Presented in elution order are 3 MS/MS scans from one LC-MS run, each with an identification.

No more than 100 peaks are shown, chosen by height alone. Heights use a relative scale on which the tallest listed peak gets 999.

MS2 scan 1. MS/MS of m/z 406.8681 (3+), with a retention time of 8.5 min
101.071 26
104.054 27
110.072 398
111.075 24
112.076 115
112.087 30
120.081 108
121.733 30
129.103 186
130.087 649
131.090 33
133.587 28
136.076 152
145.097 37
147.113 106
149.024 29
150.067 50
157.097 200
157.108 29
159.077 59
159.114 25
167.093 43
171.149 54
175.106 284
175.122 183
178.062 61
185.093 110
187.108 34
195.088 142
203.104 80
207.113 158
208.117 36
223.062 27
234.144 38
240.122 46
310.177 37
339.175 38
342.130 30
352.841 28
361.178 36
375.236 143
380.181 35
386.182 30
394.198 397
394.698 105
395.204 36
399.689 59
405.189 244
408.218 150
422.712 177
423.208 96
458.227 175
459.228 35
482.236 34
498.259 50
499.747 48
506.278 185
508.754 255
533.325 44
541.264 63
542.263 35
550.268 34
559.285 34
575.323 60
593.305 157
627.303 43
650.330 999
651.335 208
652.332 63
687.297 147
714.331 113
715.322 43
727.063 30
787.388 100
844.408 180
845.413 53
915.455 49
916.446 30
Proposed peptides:
#1 TTTAGHGSMSLR (secure, 99%)
Matched peaks:
104.054 → imm(M)
110.072 → imm(H)
111.075 → imm(H) iso1
112.087 → imm(R-NH3)
157.108 → y1-H2O
167.093 → int. GH-CO
175.106 → a2
175.122 → y1
185.093 → b2-H2O
195.088 → int. GH
203.104 → b2
375.236 → y3
394.198 → y7++
394.698 → y7++ iso1
422.712 → y8++
458.227 → y9++
499.747 → y10-H2O++
506.278 → y4
508.754 → y10++
550.268 → y11-H2O++
559.285 → y11++
593.305 → y5
650.330 → y6
651.335 → y6 iso1
787.388 → y7
844.408 → y8
845.413 → y8 iso1
915.455 → y9

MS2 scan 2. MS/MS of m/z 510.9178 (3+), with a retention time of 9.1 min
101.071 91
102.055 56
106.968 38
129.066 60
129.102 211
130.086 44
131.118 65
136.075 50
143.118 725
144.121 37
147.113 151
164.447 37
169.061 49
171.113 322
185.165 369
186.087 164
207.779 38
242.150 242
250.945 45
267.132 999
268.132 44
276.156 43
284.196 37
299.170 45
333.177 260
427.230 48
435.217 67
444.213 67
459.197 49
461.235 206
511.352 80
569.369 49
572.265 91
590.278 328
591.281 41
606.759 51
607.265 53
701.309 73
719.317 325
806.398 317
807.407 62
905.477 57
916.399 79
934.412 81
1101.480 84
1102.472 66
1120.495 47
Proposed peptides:
#1 AVLQGQNTEEQGEK (secure, 99%)
Matched peaks:
101.071 → imm(Q)
102.055 → imm(E)
129.102 → y1-H2O
130.086 → y1-NH3
143.118 → a2
144.121 → a2 iso1
147.113 → y1
171.113 → b2
186.087 → int. QG
242.150 → int. LQ
276.156 → y2
284.196 → b3
299.170 → int. LQG
333.177 → y3
427.230 → int. LQGQ
444.213 → y4-NH3
459.197 → y8-NH3++
461.235 → y4
572.265 → y5-H2O
590.278 → y5
591.281 → y5 iso1
701.309 → y6-H2O
719.317 → y6
916.399 → y8-H2O
934.412 → y8
1101.480 → y10-H2O

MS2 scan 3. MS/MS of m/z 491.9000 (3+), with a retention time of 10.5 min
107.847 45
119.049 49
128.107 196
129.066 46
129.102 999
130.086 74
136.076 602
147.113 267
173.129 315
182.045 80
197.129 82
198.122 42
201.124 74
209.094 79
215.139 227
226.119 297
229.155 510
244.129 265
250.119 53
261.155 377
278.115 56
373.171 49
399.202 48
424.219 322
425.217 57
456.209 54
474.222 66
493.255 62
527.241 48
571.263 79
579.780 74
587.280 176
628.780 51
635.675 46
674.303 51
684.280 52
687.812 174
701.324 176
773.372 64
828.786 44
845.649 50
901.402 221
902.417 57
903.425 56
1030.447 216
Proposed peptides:
#1 VTDKEAENYYNK (secure, 99%)
Matched peaks:
129.102 → y1-H2O
130.086 → y1-NH3
136.076 → imm(Y)
147.113 → y1
173.129 → a2
201.124 → b2
244.129 → y2-NH3
250.119 → int. NY-CO
261.155 → y2
278.115 → int. NY
373.171 → int. DKE
424.219 → y3
474.222 → int. TDKE
571.263 → y9-NH3++
579.780 → y9++
587.280 → y4
628.780 → y10-NH3++
687.812 → y11++
701.324 → y5
773.372 → b7
901.402 → y7
1030.447 → y8

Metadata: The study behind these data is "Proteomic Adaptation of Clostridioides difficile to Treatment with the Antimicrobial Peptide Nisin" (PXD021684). Organism(s): Clostridioides difficile 630. Sample details: strain: 630Δerm; genotype: wild type; material: cells; medium: brain heart infusion; treatment: none (control, before nisin); time: 0 min; extract: membrane fraction; method: Q Exactive, top10 DDA. The peptides come from proteins digested with trypsin. Method used for fragmentation: HCD.